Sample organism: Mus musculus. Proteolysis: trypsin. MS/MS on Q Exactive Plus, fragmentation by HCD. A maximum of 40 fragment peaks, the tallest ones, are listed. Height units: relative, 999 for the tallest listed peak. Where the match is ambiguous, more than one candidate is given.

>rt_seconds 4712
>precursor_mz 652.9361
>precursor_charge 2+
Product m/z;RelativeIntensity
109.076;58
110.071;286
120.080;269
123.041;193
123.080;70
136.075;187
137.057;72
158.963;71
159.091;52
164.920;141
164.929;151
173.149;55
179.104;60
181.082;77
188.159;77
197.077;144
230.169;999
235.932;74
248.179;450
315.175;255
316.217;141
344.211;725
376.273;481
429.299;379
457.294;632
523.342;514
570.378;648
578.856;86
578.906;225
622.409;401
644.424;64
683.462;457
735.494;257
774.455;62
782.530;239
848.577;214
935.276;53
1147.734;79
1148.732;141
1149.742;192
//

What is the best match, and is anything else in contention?
[TMT6plex]-NILIVFK[TMT6plex]
Assignment confidence: 99%

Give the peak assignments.
m/z 120.080: Imm-F
m/z 230.169: whole tag
m/z 316.217: a1
m/z 344.211: b1
m/z 376.273: y1
m/z 429.299: a2
m/z 457.294: b2
m/z 523.342: y2
m/z 570.378: b3
m/z 622.409: y3
m/z 644.424: parent-17^2
m/z 683.462: b4
m/z 735.494: y4
m/z 782.530: b5
m/z 848.577: y5

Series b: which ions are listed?
b1, b2, b3, b4 and b5.

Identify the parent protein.
Zinc finger protein 292 (Zfp292, Q9Z2U2), residues 2398 to 2404.

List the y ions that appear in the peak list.
y1, y2, y3, y4 and y5.